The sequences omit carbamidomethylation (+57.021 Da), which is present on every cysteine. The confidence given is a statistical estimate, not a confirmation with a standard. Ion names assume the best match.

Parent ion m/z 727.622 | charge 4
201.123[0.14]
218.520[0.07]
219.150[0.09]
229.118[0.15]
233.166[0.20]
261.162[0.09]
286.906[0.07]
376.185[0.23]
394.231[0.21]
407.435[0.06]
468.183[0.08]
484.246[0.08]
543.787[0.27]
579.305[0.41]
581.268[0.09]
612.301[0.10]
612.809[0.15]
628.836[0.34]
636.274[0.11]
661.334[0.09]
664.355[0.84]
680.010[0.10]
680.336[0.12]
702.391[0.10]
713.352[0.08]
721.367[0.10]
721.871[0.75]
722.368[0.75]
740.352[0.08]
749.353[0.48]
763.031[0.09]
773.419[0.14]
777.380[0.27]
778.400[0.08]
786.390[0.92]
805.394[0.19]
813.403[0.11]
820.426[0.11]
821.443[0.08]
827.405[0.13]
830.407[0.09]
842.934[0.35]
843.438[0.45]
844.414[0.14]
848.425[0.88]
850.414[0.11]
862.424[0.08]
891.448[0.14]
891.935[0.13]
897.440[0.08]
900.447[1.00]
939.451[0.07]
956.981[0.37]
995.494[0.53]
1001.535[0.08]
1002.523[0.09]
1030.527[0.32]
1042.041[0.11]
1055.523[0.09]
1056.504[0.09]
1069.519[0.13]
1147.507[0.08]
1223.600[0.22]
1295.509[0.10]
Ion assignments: 394.231 = y6++; 543.787 = y9++; 579.305 = y10++; 628.836 = y11++; 664.355 = y12++; 721.871 = y13++; 786.390 = y14++; 842.934 = y15++; 900.447 = y16++; 956.981 = y17++; 1030.527 = y18++; 636.274 = b7; 749.353 = b8; 848.425 = b9; 995.494 = b10; 1223.600 = b12; 612.301 = b12++; 713.352 = y13-NH3++; 777.380 = y14-H2O++; 891.448 = y16-H2O++; 891.935 = y16-NH3++; 830.407 = b9-H2O; 721.367 = a8; 820.426 = a9; 201.123 = int(DL-CO); 229.118 = int(DL); 376.185 = int(FID); 722.368 = y13++ iso1; 843.438 = y15++ iso1
Hits:
- APHSGADLVFIDLEDAVAPSDKEQARR, near certain
Mods: none; Intensity explained: 75%; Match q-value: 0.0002; Protein match: CoA ester lyase (JAZ07_19620, A0A9E4P826); Position in protein: 25-51; Precursor neutral mass: 2906.459 Da

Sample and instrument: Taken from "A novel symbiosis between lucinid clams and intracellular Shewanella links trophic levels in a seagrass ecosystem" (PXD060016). The sample: organism: Loripes orbiculatus with symbionts (Candidatus Thiodiazotropha taylori, Shewanella sp.); material: gill tissue; setting: intertidal seagrass sediment. Protease: trypsin. Fragmentation: HCD; instrument: Q Exactive HF.